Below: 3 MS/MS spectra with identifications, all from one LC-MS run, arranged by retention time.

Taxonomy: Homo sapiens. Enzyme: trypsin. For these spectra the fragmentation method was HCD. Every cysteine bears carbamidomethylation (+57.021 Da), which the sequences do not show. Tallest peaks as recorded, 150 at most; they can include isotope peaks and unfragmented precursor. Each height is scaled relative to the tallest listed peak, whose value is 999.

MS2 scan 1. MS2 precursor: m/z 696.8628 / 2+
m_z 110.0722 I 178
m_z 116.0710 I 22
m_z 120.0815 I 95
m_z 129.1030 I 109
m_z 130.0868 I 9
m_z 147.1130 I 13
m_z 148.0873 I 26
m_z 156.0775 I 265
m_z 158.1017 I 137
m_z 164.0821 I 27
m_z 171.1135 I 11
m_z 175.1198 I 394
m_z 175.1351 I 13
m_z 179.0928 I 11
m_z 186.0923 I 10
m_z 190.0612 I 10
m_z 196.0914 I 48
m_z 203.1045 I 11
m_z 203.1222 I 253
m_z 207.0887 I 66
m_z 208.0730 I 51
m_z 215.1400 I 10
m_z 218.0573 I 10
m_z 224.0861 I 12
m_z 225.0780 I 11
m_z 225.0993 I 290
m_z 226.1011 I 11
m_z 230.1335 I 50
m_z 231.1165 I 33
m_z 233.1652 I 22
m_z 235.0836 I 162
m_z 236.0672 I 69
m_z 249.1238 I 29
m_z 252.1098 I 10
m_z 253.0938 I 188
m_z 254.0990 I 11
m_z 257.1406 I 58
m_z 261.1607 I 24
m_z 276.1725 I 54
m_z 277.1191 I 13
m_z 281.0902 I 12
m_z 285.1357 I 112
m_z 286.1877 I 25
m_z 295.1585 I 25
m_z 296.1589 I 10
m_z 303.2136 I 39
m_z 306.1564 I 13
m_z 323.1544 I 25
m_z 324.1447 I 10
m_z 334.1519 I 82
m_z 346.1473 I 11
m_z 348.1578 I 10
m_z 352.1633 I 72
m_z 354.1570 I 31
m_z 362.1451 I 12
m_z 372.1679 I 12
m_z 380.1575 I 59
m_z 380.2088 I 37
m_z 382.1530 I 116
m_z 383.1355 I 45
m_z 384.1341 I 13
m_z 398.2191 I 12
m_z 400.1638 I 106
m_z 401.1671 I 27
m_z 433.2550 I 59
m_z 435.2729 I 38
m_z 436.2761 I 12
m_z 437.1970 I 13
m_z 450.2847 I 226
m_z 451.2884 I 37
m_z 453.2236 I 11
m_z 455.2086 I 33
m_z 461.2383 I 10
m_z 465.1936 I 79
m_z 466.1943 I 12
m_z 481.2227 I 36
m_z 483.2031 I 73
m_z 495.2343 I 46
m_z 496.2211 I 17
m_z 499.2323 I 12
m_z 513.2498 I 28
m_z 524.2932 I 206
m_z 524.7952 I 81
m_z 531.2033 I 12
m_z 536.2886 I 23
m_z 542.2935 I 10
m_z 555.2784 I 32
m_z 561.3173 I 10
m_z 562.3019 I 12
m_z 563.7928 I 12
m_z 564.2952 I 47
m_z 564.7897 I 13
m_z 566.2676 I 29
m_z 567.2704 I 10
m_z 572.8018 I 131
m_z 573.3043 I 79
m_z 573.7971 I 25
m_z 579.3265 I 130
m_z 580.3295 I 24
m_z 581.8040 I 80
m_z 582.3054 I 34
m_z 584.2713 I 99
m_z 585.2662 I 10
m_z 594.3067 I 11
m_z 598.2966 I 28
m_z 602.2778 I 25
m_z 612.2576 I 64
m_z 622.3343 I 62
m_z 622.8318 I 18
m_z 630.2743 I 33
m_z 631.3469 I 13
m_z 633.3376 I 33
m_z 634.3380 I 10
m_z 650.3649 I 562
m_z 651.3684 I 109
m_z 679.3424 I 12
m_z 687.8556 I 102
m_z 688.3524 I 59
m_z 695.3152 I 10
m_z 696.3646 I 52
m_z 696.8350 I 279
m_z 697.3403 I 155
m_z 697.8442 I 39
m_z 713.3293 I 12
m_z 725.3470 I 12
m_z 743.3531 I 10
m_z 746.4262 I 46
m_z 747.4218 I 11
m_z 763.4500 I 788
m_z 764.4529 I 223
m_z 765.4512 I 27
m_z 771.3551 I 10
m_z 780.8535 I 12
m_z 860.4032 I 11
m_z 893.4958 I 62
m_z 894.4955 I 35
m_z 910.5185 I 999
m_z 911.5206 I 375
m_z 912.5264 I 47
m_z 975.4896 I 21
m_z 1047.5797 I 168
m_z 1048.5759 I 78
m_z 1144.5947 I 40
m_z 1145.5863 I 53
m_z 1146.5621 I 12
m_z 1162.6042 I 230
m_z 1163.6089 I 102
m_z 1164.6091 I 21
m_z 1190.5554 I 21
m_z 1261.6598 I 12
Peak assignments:
mz,ion
175.1198,y1 +R
303.2136,y2 +K
450.2847,y3 +F
579.3265,y4 +E
650.3649,y5 +A
763.4500,y6 +I
910.5185,y7 +F
1047.5797,y8 +H
524.2932,y8^2
1162.6042,y9 +N(+0.98)
581.8040,y9^2
631.3469,y10^2 +V
231.1165,b2 +MV
346.1473,b3 +N(+0.98)
483.2031,b4 +H
630.2743,b5 +F
743.3531,b6 +I
286.1877,y2-NH3
433.2550,y3-NH3
561.3173,y4-H2O
562.3019,y4-NH3
633.3376,y5-NH3
746.4262,y6-NH3
893.4958,y7-NH3
1144.5947,y9-H2O
1145.5863,y9-NH3
572.8018,y9-H2O^2
622.3343,y10-H2O^2
465.1936,b4-H2O
612.2576,b5-H2O
725.3470,b6-H2O
203.1222,a2
455.2086,a4
602.2778,a5
687.8556,prec-H2O^2
225.0993,int N(+0.98)H-CO
233.1652,int FI-CO
249.1238,int EF-CO
253.0938,int N(+0.98)H
257.1406,int HF-CO
261.1607,int FI
276.1725,int FK
277.1191,int EF
285.1357,int HF
348.1578,int AEF
352.1633,int VN(+0.98)H
398.2191,int HFI
400.1638,int N(+0.98)HF
461.2383,int FIAE
499.2323,int VN(+0.98)HF
513.2498,int N(+0.98)HFI
110.0722,imm(H)
120.0815,imm(F)
226.1011,int N(+0.98)H-CO isotope
254.0990,int N(+0.98)H isotope
401.1671,int N(+0.98)HF isotope
451.2884,y3 isotope
466.1943,b4-H2O isotope
524.7952,y8^2 isotope
573.3043,y9-H2O^2 isotope
580.3295,y4 isotope
582.3054,y9^2 isotope
622.8318,y10-H2O^2 isotope
634.3380,y5-NH3 isotope
651.3684,y5 isotope
688.3524,prec-H2O^2 isotope
764.4529,y6 isotope
765.4512,y6 2nd isotope
894.4955,y7-NH3 isotope
911.5206,y7 isotope
912.5264,y7 2nd isotope
1048.5759,y8 isotope
1163.6089,y9 isotope
1164.6091,y9 2nd isotope
Matches:
1. MVN(+0.98)HFIAEFKR (confident)
Precursor error: +6.5 ppm
From protein: Heat shock cognate 71 kDa protein (HSPA8, P11142)
Protein positions: 237-247
Organism: Homo sapiens

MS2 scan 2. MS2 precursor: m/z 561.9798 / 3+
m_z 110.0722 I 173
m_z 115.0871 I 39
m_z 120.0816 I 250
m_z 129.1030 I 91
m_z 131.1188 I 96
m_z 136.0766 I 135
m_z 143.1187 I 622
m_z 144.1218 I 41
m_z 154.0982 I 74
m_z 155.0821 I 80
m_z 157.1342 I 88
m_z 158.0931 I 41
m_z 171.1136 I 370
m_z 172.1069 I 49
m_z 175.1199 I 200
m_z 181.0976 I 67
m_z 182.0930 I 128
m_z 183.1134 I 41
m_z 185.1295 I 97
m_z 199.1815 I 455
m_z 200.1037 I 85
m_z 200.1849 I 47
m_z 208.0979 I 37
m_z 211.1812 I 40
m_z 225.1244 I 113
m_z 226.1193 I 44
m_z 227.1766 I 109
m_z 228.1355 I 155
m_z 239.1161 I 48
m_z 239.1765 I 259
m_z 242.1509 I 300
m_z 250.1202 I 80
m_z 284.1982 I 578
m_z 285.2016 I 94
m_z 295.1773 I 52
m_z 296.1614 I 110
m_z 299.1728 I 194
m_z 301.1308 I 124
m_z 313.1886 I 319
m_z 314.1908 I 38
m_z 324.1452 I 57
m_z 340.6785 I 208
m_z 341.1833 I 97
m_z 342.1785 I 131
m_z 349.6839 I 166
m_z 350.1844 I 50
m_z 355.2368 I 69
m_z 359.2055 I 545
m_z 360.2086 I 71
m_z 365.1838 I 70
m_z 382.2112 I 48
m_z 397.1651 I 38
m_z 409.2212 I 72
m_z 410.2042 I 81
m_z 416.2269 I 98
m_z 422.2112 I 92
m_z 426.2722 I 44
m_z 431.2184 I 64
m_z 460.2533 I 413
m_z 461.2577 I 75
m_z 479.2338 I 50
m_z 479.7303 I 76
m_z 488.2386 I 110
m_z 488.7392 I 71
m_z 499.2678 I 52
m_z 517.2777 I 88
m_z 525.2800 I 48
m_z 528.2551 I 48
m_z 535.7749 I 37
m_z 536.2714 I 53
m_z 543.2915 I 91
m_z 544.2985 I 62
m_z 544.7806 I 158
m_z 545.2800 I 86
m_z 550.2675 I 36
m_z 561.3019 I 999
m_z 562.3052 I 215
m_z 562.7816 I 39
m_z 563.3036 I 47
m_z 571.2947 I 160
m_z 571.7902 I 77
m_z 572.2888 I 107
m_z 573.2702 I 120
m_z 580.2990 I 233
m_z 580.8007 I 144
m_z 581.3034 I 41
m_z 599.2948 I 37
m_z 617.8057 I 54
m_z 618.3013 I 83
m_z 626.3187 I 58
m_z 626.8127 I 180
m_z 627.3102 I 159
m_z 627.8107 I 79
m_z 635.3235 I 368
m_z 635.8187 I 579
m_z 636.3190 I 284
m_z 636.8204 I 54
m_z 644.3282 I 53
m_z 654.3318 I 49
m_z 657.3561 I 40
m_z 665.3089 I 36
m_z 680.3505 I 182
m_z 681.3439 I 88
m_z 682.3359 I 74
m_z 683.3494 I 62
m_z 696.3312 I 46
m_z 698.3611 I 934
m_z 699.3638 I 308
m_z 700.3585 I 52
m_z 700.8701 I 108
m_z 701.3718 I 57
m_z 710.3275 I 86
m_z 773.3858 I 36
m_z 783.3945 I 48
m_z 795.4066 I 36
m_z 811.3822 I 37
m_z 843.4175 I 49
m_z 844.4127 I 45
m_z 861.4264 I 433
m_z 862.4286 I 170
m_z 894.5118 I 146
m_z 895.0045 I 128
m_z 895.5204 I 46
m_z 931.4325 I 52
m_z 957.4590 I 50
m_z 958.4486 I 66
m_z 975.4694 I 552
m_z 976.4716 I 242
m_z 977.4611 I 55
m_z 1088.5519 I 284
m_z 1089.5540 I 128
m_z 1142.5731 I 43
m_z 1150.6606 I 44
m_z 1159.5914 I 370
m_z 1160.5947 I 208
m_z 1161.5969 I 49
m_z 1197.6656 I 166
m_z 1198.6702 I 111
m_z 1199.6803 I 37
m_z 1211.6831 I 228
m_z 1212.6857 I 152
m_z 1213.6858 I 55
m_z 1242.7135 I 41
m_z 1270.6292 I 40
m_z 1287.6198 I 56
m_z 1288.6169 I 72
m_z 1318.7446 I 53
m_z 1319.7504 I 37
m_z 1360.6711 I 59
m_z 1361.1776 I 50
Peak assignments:
mz,ion
175.1199,y1 +R
359.2055,y3 +PS
460.2533,y4 +T
698.3611,y6 +HT
349.6839,y6^2
861.4264,y7 +Y
431.2184,y7^2
975.4694,y8 +N
488.2386,y8^2
1088.5519,y9 +L
544.7806,y9^2
1159.5914,y10 +A
580.2990,y10^2
644.3282,y11^2 +Q
700.8701,y12^2 +I
171.1136,b2 +GL
284.1982,b3 +I
158.0931,y1-NH3
342.1785,y3-NH3
543.2915,y5-H2O
680.3505,y6-H2O
340.6785,y6-H2O^2
843.4175,y7-H2O
422.2112,y7-H2O^2
957.4590,y8-H2O
958.4486,y8-NH3
479.2338,y8-H2O^2
535.7749,y9-H2O^2
536.2714,y9-NH3^2
1142.5731,y10-NH3
571.2947,y10-H2O^2
1270.6292,y11-NH3
635.3235,y11-H2O^2
635.8187,y11-NH3^2
143.1187,a2
157.1342,int AL-CO
172.1069,int QA-CO
185.1295,int AL
199.1815,int LI-CO
200.1037,int QA
227.1766,int LI
228.1355,int LN
239.1161,int HT
242.1509,int IQ
299.1728,int ALN
301.1308,int YH
313.1886,int IQA
355.2368,int IIQ
426.2722,int IIQA
528.2551,int LNYH
110.0722,imm(H)
136.0766,imm(Y)
144.1218,a2 isotope
200.1849,int LI-CO isotope
285.2016,b3 isotope
314.1908,int IQA isotope
341.1833,y6-H2O^2 isotope
350.1844,y6^2 isotope
360.2086,y3 isotope
461.2577,y4 isotope
488.7392,y8^2 isotope
544.2985,y5-H2O isotope
545.2800,y9^2 isotope
580.8007,y10^2 isotope
581.3034,y10^2 2nd isotope
636.3190,y11-NH3^2 isotope
636.8204,y11-NH3^2 2nd isotope
699.3638,y6 isotope
701.3718,y12^2 isotope
862.4286,y7 isotope
976.4716,y8 isotope
1089.5540,y9 isotope
1160.5947,y10 isotope
1161.5969,y10 2nd isotope
Matches:
1. GLIIQALNYHTTPSR (confident)
Precursor error: +4.3 ppm
From protein: Kelch-like protein 34 (KLHL34, Q8N239)
Protein positions: 250-264
Organism: Homo sapiens

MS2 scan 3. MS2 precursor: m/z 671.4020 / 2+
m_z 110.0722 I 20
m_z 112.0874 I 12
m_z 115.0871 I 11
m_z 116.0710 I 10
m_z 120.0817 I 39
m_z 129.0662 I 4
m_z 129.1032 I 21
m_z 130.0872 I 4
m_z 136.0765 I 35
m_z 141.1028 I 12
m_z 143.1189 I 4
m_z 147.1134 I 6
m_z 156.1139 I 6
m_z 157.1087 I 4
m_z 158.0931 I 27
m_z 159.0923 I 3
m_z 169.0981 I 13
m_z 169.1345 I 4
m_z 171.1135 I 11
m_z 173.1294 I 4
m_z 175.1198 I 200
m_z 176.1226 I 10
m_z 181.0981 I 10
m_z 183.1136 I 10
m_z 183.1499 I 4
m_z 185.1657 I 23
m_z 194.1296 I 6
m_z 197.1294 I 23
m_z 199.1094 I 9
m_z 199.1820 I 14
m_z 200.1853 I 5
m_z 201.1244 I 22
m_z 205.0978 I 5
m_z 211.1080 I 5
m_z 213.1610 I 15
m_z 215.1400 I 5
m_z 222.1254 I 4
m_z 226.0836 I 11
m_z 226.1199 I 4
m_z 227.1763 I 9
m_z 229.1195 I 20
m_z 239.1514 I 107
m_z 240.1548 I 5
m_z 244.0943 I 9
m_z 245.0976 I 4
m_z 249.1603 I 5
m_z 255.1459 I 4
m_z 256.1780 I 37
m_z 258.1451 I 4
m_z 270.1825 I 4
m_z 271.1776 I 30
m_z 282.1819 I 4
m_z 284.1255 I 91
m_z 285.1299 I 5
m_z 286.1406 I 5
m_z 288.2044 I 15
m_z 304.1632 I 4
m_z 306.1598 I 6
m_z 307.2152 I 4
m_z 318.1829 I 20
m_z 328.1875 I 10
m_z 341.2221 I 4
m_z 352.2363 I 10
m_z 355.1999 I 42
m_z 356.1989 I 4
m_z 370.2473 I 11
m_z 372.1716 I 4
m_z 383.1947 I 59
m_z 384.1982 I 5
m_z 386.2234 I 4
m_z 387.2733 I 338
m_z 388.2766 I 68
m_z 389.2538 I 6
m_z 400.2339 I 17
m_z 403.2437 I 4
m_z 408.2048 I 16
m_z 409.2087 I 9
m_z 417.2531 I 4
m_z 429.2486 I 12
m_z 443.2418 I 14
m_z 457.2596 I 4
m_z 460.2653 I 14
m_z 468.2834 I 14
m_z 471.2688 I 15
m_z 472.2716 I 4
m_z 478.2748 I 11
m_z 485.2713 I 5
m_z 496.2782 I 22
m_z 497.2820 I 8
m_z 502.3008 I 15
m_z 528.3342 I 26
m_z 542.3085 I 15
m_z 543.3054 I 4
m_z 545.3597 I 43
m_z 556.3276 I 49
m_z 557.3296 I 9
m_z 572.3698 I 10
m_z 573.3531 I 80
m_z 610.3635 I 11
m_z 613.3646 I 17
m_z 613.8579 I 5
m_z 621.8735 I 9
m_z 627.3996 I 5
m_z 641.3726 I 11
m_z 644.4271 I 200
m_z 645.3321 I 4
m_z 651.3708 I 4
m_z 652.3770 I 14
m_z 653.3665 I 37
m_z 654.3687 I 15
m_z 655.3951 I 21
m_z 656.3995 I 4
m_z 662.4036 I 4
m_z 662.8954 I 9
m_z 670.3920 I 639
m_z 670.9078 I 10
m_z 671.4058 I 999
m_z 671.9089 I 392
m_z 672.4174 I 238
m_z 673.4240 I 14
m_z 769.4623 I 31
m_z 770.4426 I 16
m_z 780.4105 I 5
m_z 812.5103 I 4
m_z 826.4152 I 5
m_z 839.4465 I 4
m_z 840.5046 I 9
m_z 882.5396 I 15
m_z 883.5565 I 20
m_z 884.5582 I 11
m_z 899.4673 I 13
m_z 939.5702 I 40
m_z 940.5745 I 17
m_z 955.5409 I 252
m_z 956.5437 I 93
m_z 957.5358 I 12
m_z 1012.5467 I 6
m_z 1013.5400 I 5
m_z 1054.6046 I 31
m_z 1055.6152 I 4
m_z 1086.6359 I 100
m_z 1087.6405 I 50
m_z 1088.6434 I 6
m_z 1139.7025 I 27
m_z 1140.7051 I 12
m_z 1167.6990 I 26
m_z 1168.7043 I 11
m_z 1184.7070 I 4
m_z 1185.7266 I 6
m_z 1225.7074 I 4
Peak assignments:
mz,ion
175.1198,y1 +R
288.2044,y2 +L
387.2733,y3 +V
502.3008,y4 +D
882.5396,y8
939.5702,y9 +G
1086.6359,y10 +F
621.8735,y11^2 +R
256.1780,b2 +VR
403.2437,b3 +F
460.2653,b4 +G
573.3531,b5 +L
840.5046,b8 +VPA
955.5409,b9 +D
478.2748,b9^2
1054.6046,b10 +V
1167.6990,b11 +L
157.1087,y1-H2O
158.0931,y1-NH3
271.1776,y2-NH3
370.2473,y3-NH3
485.2713,y4-NH3
652.3770,y6-H2O
653.3665,y6-NH3
1225.7074,y11-NH3
613.3646,y11-NH3^2
239.1514,b2-NH3
386.2234,b3-NH3
443.2418,b4-NH3
556.3276,b5-NH3
655.3951,b6-NH3
545.3597,a5
1139.7025,a11
662.4036,prec-H2O^2
662.8954,prec-NH3^2
671.4058,prec^2
141.1028,int PA-CO
143.1189,int GL-CO
169.0981,int PA
169.1345,int VP-CO
171.1135,int GL
185.1657,int LV-CO
197.1294,int VP
205.0978,int FG
213.1610,int LV
270.1825,int GLV
284.1255,int PAD
286.1406,int ADV
318.1829,int FGL
328.1875,int DVL
383.1947,int VPAD
417.2531,int FGLV
496.2782,int PADVL
112.0874,imm(R-NH3)
120.0817,imm(F)
176.1226,y1 isotope
240.1548,b2-NH3 isotope
285.1299,int PAD isotope
384.1982,int VPAD isotope
388.2766,y3 isotope
497.2820,int PADVL isotope
557.3296,b5-NH3 isotope
654.3687,y6-NH3 isotope
656.3995,b6-NH3 isotope
671.9089,prec^2 isotope
940.5745,y9 isotope
956.5437,b9 isotope
1055.6152,b10 isotope
1087.6405,y10 isotope
1088.6434,y10 2nd isotope
1140.7051,a11 isotope
1168.7043,b11 isotope
Matches:
1. VRFGLVPADVLR (fairly confident)
Precursor error: -2.5 ppm
From protein: Kelch-like protein 34 (KLHL34, Q8N239)
Protein positions: 223-234
Organism: Homo sapiens